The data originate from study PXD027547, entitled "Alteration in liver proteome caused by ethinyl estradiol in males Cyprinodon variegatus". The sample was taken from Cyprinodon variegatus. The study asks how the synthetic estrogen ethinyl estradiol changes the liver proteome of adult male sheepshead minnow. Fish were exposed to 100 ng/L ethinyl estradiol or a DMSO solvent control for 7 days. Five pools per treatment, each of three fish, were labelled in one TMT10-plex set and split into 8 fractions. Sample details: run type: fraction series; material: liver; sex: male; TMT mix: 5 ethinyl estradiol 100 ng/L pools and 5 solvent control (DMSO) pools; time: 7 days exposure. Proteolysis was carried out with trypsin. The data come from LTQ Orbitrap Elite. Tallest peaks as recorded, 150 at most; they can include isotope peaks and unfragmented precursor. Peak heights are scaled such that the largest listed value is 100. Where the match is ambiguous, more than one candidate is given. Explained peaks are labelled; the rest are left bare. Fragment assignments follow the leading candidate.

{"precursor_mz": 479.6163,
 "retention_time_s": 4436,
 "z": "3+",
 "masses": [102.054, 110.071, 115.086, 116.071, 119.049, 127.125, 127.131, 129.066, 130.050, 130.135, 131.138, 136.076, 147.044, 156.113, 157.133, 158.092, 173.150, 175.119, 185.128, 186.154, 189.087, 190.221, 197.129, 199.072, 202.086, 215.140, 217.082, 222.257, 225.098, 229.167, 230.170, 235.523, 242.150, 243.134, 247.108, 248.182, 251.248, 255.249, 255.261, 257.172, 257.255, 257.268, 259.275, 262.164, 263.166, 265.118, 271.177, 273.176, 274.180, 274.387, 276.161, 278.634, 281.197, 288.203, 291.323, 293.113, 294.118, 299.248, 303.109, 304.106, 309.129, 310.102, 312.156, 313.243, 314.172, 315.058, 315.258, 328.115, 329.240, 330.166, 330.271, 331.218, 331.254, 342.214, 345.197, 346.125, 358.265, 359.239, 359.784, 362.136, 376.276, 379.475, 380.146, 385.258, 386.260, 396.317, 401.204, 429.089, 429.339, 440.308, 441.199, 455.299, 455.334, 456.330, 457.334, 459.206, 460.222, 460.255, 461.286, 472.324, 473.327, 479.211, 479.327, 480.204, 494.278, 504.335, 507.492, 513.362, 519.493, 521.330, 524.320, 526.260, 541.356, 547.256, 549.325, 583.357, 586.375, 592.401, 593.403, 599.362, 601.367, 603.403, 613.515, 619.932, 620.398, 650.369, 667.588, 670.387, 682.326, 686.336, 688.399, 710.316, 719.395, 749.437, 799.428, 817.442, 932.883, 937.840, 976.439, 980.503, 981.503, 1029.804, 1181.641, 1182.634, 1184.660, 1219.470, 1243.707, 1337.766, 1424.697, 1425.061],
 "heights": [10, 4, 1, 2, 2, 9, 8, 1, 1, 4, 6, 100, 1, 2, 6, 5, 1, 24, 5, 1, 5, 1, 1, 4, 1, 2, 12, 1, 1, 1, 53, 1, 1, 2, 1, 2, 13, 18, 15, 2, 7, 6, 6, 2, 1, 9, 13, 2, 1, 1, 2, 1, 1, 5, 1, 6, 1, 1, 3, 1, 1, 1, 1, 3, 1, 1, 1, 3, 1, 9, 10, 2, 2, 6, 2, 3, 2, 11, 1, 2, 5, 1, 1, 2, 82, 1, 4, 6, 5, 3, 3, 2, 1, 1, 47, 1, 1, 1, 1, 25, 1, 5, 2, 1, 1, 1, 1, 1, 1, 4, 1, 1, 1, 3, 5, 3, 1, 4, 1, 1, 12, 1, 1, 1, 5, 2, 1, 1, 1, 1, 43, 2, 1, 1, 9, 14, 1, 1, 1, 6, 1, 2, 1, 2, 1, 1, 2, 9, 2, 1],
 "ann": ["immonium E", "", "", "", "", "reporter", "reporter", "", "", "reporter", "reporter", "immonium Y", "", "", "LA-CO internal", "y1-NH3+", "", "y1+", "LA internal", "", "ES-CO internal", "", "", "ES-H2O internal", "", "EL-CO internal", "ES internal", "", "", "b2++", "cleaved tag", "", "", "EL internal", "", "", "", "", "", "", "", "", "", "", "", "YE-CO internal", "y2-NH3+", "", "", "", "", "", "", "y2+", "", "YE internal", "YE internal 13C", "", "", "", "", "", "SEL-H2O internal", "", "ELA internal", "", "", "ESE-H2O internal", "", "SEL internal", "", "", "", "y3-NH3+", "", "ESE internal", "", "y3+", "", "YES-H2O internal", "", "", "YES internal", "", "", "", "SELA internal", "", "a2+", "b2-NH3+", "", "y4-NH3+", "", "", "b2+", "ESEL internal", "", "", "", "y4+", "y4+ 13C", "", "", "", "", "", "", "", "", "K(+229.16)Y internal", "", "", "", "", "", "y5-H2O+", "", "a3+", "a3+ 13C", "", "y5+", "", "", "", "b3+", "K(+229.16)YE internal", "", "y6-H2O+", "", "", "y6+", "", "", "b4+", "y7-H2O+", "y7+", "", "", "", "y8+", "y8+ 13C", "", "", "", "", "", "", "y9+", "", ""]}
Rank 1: VK(+229.16)YESELAIR
Probability: 99%
Formula: C62[13C]4H110N15[15N]O19
Calculated mass: 1435.8238 Da
Share of listed intensity explained: 64%
Cleavages seen: 9 of 9
From protein: Keratin 18a, tandem duplicate 1 (A0A3Q2DAG1)
Protein positions: 172-181
Neutral mass: 1435.827 Da